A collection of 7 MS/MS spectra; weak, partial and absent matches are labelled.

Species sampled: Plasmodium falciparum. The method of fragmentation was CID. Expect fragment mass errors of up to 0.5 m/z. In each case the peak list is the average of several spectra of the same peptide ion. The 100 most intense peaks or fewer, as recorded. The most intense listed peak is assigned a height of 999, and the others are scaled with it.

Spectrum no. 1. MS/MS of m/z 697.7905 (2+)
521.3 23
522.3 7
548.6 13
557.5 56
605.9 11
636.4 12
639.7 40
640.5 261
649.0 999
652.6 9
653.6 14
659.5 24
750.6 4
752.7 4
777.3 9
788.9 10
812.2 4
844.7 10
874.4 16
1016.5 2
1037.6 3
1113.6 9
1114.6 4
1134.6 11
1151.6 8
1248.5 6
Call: NS[+79.9663]PNHEDFLNK (prob. 99%)
Monoisotopic mass: 1393.5664 Da | Explained intensity: 86% | Bonds covered: 3 of 10
Assignments: y4 521.3, y9 2+ 557.5, y10 2+ 640.5, precursor-H3PO4 2+ 649.0, y4 M+1 522.3

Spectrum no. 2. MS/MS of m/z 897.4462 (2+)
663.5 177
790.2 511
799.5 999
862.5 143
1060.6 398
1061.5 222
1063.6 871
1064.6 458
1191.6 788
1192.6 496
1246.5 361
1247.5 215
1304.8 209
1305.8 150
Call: TNNC[+57.0215]IKDVDADLFIR (prob. 99%)
Monoisotopic mass: 1792.8778 Da | Explained intensity: 81% | Bonds covered: 7 of 14
Assignments: y5 663.5, y9 1063.6, y10 1191.6, y11 1304.8, y13 2+ 790.2, b9 1060.6, b11 1246.5, b9 M+1 1061.5, y9 M+1 1064.6, y10 M+1 1192.6, b11 M+1 1247.5, y11 M+1 1305.8

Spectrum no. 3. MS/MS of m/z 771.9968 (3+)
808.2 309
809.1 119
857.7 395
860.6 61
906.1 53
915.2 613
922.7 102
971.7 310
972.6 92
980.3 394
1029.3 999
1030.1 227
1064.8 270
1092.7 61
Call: WADIDVDDDES[+79.9663]INDNEIKK (prob. 90%)
Monoisotopic mass: 2312.9686 Da | Explained intensity: 78% | Bonds covered: 6 of 18
Assignments: y7 860.6, y13 2+ 808.2, y14 2+ 857.7, y16 2+ 971.7, y17 2+ 1029.3, y18 2+ 1064.8, y15-H2O 2+ 906.1, y16-H3PO4 2+ 922.7, y15 2+ or b16-H3PO4 2+ 915.2

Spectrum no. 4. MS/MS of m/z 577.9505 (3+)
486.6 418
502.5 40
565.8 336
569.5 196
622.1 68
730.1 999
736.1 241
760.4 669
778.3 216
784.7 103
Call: M[+15.9949]KPFEEGHGITQVDK (prob. 90%)
Monoisotopic mass: 1730.8298 Da | Explained intensity: 50% | Bonds covered: 4 of 14
Assignments: y7 760.4, b6 778.3, b11 2+ 622.1, b13 2+ 736.1, b4-H2O 502.5, b8 2+ or y13 3+ 486.6

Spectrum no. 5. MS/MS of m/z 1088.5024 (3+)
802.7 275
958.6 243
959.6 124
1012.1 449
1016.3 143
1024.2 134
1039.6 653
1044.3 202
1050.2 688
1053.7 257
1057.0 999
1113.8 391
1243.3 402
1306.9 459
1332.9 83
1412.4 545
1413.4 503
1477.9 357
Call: IVEVIEGLSSSES[+79.9663]HIRNEC[+57.0215]ENTLNYYK (prob. 25%) or IVEVIEGLSSS[+79.9663]ESHIRNEC[+57.0215]ENTLNYYK (prob. 25%) or IVEVIEGLSS[+79.9663]SESHIRNEC[+57.0215]ENTLNYYK (prob. 15%) or IVEVIEGLSSSESHIRNEC[+57.0215]ENT[+79.9663]LNYYK (prob. 15%)
Assignments for the leading candidate: y8 1044.3, y12 2+ 802.7, y23 2+ 1412.4, b25 2+ 1477.9, y18-H3PO4 2+ 1113.8, y22-H3PO4 2+ 1306.9

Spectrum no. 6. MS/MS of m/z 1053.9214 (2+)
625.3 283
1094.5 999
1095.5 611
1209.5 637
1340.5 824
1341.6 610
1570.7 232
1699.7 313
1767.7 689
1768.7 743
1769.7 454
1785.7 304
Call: LKS[+79.9663]ENDMDENNITSC[+57.0215]EK (prob. 90%)
Monoisotopic mass: 2105.8283 Da | Explained intensity: 76% | Bonds covered: 3 of 16
Assignments: y9 1094.5, y10 1209.5, y11 1340.5, y15-H3PO4 1767.7, y9 M+1 1095.5, y11 M+1 1341.6, y15-H3PO4 M+1 1768.7

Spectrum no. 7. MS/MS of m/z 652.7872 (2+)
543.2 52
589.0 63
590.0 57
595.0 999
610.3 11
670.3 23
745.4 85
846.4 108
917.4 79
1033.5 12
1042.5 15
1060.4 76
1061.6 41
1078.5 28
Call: GS[+79.9663]YATVHTGGFK (prob. 80%) or GSY[+79.9663]ATVHTGGFK (prob. 5%)
Assignments for the leading candidate: y7 745.4, y8 846.4, y9 917.4, b11-H3PO4 1060.4, b11-H3PO4 M+1 1061.6